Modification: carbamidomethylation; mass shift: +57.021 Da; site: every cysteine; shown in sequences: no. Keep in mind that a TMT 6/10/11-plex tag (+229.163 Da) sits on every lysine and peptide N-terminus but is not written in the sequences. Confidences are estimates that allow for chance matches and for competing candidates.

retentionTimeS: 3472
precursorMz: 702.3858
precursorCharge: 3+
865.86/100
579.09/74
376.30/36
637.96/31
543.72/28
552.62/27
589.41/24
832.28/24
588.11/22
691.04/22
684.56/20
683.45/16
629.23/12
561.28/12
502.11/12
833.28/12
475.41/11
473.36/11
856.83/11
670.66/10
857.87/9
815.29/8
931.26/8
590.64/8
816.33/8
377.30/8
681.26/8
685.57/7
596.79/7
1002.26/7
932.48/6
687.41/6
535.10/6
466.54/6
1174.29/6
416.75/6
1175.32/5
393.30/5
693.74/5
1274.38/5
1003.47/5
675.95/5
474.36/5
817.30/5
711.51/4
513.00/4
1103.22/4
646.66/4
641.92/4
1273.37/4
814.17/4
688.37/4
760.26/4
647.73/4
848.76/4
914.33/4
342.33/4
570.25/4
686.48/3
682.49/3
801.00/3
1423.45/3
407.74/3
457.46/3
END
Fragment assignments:
y1	376.30
y1 M+1	377.30
b1	393.30
y5 2+	416.75
y2	475.41
y7 2+ or b7 2+	502.11
y8 2+ or b8 2+	552.62
a3	561.28
b9-H2O 2+	579.09
b9 2+	588.11
y3 or b3	589.41
y4-NH3	687.41
y14 2+ or b14-H2O 2+	856.83
b14 2+	865.86
Match: YPVGNNQTAVQDNVK [firm, 99%]
Modifications: only the fixed ones
Theoretical neutral mass: 2104.1319 Da
Explained intensity: 48%
Backbone bonds with an ion: 5 of 14
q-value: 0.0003
Taxon: Homo sapiens

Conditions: The sample under study is from Homo sapiens. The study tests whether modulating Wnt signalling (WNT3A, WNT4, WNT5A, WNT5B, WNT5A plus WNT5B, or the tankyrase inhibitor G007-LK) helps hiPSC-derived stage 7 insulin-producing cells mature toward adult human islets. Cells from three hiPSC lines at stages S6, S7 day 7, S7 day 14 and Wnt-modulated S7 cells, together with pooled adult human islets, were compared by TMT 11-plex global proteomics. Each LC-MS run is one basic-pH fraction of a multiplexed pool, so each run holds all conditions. Conditions of this sample: run type: fraction series; material: hiPSC-derived pancreatic endocrine cells and adult pancreatic islets (mixed in TMT pool); extract: basic pH reversed-phase peptide fraction. Peptides were produced with trypsin as the protease. Instrument and fragmentation method: Orbitrap Fusion, CID. Fragment masses are of low resolution, good to about 0.5 m/z.